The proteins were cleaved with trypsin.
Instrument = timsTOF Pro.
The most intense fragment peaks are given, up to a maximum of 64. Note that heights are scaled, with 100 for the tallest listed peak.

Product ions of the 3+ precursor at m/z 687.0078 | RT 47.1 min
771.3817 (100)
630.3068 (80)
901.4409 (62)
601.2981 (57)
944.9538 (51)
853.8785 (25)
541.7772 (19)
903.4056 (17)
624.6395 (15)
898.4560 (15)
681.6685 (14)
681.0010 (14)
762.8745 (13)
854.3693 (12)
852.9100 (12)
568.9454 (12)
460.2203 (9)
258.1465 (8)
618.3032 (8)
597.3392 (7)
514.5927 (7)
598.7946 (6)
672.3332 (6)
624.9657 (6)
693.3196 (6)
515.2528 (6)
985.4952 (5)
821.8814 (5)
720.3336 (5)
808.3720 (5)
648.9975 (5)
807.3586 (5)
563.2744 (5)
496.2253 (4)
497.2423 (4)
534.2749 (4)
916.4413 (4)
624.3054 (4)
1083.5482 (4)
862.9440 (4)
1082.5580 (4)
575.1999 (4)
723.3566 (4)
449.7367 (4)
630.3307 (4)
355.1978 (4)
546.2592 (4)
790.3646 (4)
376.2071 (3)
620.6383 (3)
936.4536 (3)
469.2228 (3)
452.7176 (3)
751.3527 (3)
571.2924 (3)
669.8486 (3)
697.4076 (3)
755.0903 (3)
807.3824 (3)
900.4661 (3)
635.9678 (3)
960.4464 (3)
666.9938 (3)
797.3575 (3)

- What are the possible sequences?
  AVSPYPTFNPSSDVEALHK, 99%

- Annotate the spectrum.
  y5 at 597.34 | y8 at 898.46 | y8^2+ at 449.74 | y9 at 985.50 | y10 at 1082.56 | y10^2+ at 541.78 | y11^2+ at 598.79 | y12^2+ at 672.33 | y14^2+ at 771.38 | y15^2+ at 852.91 | y16^2+ at 901.44 | y16^3+ at 601.30 | y17^2+ at 944.95 | y17^3+ at 630.31 | b3 at 258.15 | b4 at 355.20 | y14-NH3^2+ at 762.87 | y17-NH3^2+ at 936.45 | b9-NH3 at 960.45 | parent-H2O^3+ at 681.00 | int(PTFN) at 460.22 | int(PYPTFN) at 720.33